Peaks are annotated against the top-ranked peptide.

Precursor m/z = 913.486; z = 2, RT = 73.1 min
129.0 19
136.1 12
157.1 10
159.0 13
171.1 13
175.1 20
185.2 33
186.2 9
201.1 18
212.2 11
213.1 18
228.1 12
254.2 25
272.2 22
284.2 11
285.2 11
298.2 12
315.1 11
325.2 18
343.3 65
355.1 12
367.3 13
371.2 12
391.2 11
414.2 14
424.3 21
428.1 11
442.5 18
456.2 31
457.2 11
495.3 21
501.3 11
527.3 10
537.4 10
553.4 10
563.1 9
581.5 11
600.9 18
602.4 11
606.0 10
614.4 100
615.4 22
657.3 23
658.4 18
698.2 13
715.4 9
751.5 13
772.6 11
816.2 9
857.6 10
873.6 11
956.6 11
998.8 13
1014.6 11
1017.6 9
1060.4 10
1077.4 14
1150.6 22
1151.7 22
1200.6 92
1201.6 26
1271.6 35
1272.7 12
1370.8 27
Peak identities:
175.1 y(1)
614.4 y(6)
1200.6 y(12)
600.9 y(12)^2
1271.6 y(13)
1370.8 y(14)
159.0 b(2)
272.2 b(3)
343.3 b(4)
456.2 b(5)
157.1 y(1)-18
228.1 y(2)-18
254.2 b(3)-18
325.2 b(4)-18
537.4 b(6)-18
527.3 a(6)
457.2 b(5) M+1
615.4 y(6) M+1
1201.6 y(12) M+1
1272.7 y(13) M+1
Ranking:
* ASIAIVAPSAESDPLASAR (confidence 0.99)
Molecular formula: C78H132N22O28 | Calculated monoisotopic mass: 1824.9581 Da | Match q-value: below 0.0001 | Observed mass: 1824.957 Da

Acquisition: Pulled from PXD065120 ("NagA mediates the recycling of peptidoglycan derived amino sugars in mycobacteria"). Sampled organism(s): Mycolicibacterium smegmatis. Recorded for this sample: material: whole cells; medium: Middlebrook 7H9; time: mid-exponential phase (OD600 0.8); genotype: nagA deletion mutant. Proteins were cut into peptides with trypsin. MS/MS acquired on Orbitrap Fusion. The fragment scans are low resolution (about ±0.5 m/z).